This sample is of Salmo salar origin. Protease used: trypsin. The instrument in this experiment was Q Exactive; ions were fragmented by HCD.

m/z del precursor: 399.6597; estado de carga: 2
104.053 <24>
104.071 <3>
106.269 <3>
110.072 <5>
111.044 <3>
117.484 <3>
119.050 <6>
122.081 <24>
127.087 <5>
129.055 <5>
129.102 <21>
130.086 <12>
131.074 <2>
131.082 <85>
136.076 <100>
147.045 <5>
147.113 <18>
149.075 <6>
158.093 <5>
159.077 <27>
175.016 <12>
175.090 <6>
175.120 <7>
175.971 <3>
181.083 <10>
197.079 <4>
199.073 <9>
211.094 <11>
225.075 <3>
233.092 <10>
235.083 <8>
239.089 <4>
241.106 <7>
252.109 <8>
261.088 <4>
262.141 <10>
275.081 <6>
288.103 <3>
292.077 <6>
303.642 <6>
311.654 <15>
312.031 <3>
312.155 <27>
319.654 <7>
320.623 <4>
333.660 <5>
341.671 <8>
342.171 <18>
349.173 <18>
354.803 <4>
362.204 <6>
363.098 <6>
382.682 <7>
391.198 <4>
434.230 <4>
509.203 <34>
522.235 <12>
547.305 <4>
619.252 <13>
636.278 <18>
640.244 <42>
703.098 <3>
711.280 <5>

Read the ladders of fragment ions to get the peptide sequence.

The precursor's neutral mass is 797.305 Da, given m/z 399.6597 and charge 2+.

From a start of water plus a proton (19.018), the y ions read from the C-terminal end:
y1 147.113: +128.095 = K
y2 262.141: +115.028 = D
y3 349.173: +87.032 = S
y4 509.203: +160.030 = C(+57.02)
y5 640.244: +131.041 = M
y6 711.280: +71.036 = A
MH+ - last y ion: 87.03 = S

This spectrum was matched to SAMC[Carbamidomethyl]SDK, which has a computed mass of 797.305 Da.

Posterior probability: 0.99
Fragment assignments: 104.05 -> M immonium, 129.10 -> y1-H2O, 130.09 -> y1-NH3, 131.08 -> a2, 147.11 -> y1, 159.08 -> b2, 262.14 -> y2, 320.62 -> y5²⁺, 349.17 -> y3, 363.10 -> internal C[Carbamidomethyl]SD, 509.20 -> y4, 640.24 -> y5, 711.28 -> y6